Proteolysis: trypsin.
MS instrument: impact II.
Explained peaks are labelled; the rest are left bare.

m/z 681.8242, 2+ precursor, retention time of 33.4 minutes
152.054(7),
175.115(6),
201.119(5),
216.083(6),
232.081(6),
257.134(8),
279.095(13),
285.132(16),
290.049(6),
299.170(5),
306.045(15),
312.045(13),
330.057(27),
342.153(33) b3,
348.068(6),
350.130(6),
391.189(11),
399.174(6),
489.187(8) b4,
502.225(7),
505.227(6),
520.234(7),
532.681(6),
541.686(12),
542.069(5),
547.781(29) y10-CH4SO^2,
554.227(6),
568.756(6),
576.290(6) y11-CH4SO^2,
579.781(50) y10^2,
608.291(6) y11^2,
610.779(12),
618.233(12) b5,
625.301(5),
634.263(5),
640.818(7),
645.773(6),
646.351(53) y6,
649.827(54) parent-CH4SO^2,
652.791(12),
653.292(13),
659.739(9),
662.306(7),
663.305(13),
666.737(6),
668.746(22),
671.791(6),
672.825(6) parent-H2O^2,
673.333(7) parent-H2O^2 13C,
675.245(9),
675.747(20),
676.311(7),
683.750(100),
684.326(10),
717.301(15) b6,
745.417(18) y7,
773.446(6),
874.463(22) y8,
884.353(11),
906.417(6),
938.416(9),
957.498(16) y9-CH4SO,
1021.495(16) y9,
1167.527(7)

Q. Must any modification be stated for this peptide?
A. Yes, the peptide bears oxidation on M4.

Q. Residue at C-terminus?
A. Arginine, i.e. R.

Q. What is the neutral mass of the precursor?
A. Multiplying (m/z − 1.00728) by 2 gives a neutral mass of 1361.634 Da.

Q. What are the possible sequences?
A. FGHM(+15.99)EVPSTVSR
Confidence: 99%

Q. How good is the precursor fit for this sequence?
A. That is an error of -4.4 ppm, since the calculated m/z is 681.8272.

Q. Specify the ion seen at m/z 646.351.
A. m/z 646.351, ion y6, the last 6 residues (PSTVSR), charge 1+.